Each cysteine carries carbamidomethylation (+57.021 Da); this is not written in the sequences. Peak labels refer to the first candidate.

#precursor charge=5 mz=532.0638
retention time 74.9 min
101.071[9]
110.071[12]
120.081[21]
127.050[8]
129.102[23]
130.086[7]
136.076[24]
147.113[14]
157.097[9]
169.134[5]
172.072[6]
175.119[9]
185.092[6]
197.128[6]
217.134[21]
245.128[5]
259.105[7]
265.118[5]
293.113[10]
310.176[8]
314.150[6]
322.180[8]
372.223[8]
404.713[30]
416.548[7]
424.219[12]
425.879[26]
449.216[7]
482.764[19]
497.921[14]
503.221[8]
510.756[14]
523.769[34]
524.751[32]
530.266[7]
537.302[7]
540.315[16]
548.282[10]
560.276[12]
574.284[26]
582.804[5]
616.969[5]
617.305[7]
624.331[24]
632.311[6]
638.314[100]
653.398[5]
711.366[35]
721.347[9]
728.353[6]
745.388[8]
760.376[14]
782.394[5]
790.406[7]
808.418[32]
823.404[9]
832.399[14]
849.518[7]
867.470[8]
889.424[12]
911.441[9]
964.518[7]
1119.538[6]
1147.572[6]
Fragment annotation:
101.07	imm. Q
110.07	imm. H
120.08	imm. F
129.10	y1-H2O+
130.09	y1-NH3+
136.08	imm. Y
147.11	y1+
157.10	int PS-CO
169.13	int VP-CO
172.07	int GN
185.09	int PS
197.13	int VP
217.13	int PF-CO
245.13	int PF
259.11	int SGN
265.12	int YE-CO
293.11	int YE
310.18	y2+
404.71	y7++
424.22	y3+
425.88	b10+++
449.22	b3+
503.22	int PFSGN
524.75	b8++
537.30	y4+
548.28	b4+
560.28	y11-H2O++
574.28	b9++
616.97	b16+++
617.31	b16+++ isotope
624.33	y5+
638.31	b10++
711.37	y6+
760.38	b12++
782.39	b6+
790.41	y7-H2O+
808.42	y7+
823.40	b14-H2O++
832.40	b14++
889.42	b15++
911.44	b7+
1119.54	y11-H2O+
1147.57	b9+
Sequence: RYEVPHEHVQPFSGNAPSSLNYK
Confidence in the match: 0.99
Molecular formula: C119H174N34O36 | Monoisotopic mass: 2655.2830 Da | Precursor mass error: -0.1 ppm | From protein: Sucrase-isomaltase, intestinal (Mgam, A0A571BF69) | Species: Mus musculus | Measured neutral mass: 2655.283 Da

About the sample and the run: Sample species: Mus musculus. Conditions of this sample: genotype: wild type; material: intestine; extract: integral membrane fraction (carbonate-extracted); time: adult. The digest was prepared with trypsin.